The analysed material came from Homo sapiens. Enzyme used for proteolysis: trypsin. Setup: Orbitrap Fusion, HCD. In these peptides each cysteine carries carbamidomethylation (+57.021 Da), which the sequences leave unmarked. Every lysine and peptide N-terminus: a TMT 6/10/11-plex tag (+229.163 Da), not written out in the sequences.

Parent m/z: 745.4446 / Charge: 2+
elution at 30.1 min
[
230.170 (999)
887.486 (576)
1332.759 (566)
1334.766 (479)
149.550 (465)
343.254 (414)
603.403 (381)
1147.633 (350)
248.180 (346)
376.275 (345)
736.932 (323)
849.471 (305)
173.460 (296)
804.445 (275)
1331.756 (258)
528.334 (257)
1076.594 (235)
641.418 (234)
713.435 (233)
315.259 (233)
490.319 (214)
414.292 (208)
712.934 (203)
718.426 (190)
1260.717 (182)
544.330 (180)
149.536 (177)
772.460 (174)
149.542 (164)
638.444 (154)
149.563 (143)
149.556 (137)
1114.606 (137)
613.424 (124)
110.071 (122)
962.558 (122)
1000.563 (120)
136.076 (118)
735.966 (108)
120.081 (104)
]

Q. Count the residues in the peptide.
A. Peptide length = 9 residues.

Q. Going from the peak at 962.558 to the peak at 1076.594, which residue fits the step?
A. The observed gap, 114.036, agrees with the residue mass of asparagine (N), 114.043.

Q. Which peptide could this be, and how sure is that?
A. LANIMDLNK
Estimated confidence: very strong

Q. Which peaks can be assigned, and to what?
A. intact tag 230.170 | a1 315.259 | b1 343.254 | y1 376.275 | b2 414.292 | y2 490.319 | b3 528.334 | y3 603.403 | a4 613.424 | b4 641.418 | y4 718.426 | prec-NH3^2 736.932 | b5 772.460 | y5 849.471 | b6 887.486 | y6 962.558 | b7 1000.563 | y7 1076.594 | b8 1114.606 | y8 1147.633

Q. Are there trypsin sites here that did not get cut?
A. Missed cleavages: none.

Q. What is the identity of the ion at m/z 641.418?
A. The signal at m/z 641.418 corresponds to b4, namely the first 4 residues (LANI), charge 1+.